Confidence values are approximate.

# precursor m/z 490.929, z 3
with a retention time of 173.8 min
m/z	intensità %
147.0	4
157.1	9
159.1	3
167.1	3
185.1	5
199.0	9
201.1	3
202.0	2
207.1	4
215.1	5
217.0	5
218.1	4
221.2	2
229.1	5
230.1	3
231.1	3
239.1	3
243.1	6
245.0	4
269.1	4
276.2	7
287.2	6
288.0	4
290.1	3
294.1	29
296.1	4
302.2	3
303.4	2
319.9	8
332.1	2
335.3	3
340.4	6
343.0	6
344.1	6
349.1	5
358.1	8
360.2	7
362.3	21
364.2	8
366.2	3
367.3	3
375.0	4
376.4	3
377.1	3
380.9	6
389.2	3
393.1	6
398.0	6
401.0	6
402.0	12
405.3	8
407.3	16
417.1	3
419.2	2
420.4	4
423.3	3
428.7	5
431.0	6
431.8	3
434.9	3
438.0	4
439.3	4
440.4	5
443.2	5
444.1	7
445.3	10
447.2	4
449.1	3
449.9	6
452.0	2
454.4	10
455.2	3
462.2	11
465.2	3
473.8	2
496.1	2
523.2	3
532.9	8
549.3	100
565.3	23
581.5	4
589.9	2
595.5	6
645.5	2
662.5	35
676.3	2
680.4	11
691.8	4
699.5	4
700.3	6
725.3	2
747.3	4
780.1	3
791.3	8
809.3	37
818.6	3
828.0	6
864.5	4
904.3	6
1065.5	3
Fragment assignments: {"147.0": "y1", "294.1": "y2", "407.3": "y3", "462.2": "b9++", "532.9": "b11++", "549.3": "y5", "565.3": "b6", "662.5": "y6", "680.4": "b7", "809.3": "b8"}
Best candidate: DGHAALDELAALFK
Match confidence: 99%
Mods: none; Matched intensity: 39%; Cleavages seen: 7 of 13; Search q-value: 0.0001; Source protein: Synaptobrevin family protein (CGC20_22180, A0A3Q8IE03); Species: Leishmania donovani; Neutral mass: 1469.765 Da; Order not fixed by the main ion series: D1-L6

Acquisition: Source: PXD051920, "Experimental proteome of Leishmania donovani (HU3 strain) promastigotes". The sample is from Leishmania donovani. Sample details: strain: HU3; material: promastigote cells; time: mid-logarithmic growth phase; medium: RPMI with 10% fetal bovine serum and hemin. Enzyme used for proteolysis: trypsin. Spectrometer: LTQ Orbitrap Velos. Fragments were measured at unit resolution, so match them within 0.5 m/z.